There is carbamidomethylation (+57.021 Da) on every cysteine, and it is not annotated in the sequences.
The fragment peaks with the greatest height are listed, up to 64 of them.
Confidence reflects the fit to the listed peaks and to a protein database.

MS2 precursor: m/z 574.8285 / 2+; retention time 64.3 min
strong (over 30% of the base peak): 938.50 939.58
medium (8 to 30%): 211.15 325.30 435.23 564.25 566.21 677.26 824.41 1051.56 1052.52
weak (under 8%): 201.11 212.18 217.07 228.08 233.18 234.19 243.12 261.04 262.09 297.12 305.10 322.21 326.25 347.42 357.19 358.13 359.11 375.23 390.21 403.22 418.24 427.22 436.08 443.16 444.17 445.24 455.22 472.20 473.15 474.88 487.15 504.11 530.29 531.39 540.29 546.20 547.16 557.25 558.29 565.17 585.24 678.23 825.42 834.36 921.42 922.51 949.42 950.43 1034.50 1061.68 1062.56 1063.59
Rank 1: PINFLELFR (prob. 99%)
Modifications: none
Calculated monoisotopic mass: 1147.6390 Da
Matched intensity: 80%
Cleavages seen: 7 of 8
From protein: Oligopeptide-binding protein OppA (oppA, P24141)
Residues: 453-461
Observed mass: 1147.642 Da
Specificity: one end was not made by the enzyme
Peak labels:
y2 +FR: 322.21
y3 +L: 435.23
y4 +E: 564.25
y5 +L: 677.26
y6 +F: 824.41
y7 +N: 938.50
y8 +I: 1051.56
b2 +PI: 211.15
b3 +N: 325.30
b4 +F: 472.20
y2-NH3: 305.10
y7-NH3: 921.42
a4: 444.17
a5: 557.25
y3+i: 436.08
b4+i: 473.15
y4+i: 565.17
y5+i: 678.23
y6+i: 825.42
y7-NH3+i: 922.51
y7+i: 939.58
y8+i: 1052.52

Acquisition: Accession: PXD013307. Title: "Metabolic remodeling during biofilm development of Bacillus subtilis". This sample is of Bacillus subtilis subsp. subtilis NCIB 3610 = ATCC 6051 = DSM 10 origin. Sample conditions: strain: NCIB 3610; material: pellicle biofilm cells; time: 32 h. Digestion of the proteins employed trypsin. Peptide fragmentation: HCD. Expect fragment mass errors of up to 0.5 m/z.